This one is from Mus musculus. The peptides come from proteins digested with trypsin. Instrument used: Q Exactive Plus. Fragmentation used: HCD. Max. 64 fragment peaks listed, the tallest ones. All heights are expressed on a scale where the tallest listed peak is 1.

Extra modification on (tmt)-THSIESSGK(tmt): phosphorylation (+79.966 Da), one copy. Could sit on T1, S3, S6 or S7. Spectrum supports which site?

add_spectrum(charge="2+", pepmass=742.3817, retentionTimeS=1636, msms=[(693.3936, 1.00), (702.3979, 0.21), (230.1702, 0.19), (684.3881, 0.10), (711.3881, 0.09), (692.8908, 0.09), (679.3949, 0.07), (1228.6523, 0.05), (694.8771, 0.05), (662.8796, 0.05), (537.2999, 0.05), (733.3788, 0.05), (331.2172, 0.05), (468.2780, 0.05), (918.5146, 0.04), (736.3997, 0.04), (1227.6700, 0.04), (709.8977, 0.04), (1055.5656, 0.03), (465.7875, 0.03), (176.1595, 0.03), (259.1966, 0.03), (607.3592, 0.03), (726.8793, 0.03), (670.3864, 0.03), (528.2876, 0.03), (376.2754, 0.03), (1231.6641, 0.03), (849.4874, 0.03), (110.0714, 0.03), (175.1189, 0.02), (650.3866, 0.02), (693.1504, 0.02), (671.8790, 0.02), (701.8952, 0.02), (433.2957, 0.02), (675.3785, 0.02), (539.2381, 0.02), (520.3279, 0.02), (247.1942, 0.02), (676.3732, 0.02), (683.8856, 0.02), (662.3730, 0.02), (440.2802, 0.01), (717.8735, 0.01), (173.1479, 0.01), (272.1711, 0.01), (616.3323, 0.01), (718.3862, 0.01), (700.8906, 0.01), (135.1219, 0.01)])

The site that agrees with b1 at 331.2172 and b2 at 468.2780 is S3 and not T1. Ion evidence (y4 at 607.3592, y5 at 736.3997 and y6 at 849.4874) fits S3, not S6. y4 at 607.3592, y5 at 736.3997 and y6 at 849.4874 can be matched with the modification on S3, but not with it on S7. S3 bears the modification, and the peptide is (tmt)-THS(ph)IESSGK(tmt).

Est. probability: 99%
Peak assignments: 376.2754 is y1 | 433.2957 is y2 | 520.3279 is y3 | 607.3592 is y4 | 736.3997 is y5 | 849.4874 is y6 | 331.2172 is b1 | 468.2780 is b2 | 718.3862 is y5-H2O | 918.5146 is y7-H3PO4 | 1055.5656 is y8-H3PO4 | 528.2876 is y8-H3PO4(2+) | 537.2999 is b3-H3PO4 | 650.3866 is b4-H3PO4 | 440.2802 is a2 | 693.3936 is parent-H3PO4(2+) | 733.3788 is parent-H2O(2+) | 110.0714 is Imm-H | 230.1702 is tag ion